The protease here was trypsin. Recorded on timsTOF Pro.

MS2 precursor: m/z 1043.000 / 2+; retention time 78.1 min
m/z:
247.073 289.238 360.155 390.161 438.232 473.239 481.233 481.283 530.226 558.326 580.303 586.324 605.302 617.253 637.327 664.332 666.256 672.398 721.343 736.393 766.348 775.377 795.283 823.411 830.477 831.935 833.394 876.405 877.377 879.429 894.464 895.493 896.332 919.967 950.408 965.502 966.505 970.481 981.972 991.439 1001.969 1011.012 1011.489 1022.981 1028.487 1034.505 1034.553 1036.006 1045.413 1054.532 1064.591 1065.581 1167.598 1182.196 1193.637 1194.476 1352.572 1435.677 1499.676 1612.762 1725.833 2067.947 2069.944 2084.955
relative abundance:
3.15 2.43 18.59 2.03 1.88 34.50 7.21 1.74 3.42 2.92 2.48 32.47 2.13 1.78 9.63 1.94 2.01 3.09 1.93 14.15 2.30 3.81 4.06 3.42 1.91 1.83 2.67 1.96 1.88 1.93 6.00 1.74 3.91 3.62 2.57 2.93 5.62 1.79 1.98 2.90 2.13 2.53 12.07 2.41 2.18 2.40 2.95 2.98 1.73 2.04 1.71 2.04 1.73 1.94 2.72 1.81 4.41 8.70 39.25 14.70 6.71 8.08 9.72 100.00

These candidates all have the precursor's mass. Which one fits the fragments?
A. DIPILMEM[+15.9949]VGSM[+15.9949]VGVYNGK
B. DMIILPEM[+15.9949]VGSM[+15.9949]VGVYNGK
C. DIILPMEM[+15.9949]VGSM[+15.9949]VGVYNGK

B fits best.

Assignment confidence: good, 95%
Marked peaks: y4 (481.233), y5 (580.303), y6 (637.327), y7 (736.393), y14 (1499.676), y15 (1612.762), y16 (1725.833), y17^2+ (919.967), b2 (247.073), b3 (360.155), b4 (473.239), b5 (586.324), y14-CH4SO (1435.677), a5 (558.326), int. PEM[+15.9949]VG (530.226), int. PEM[+15.9949]VGS (617.253)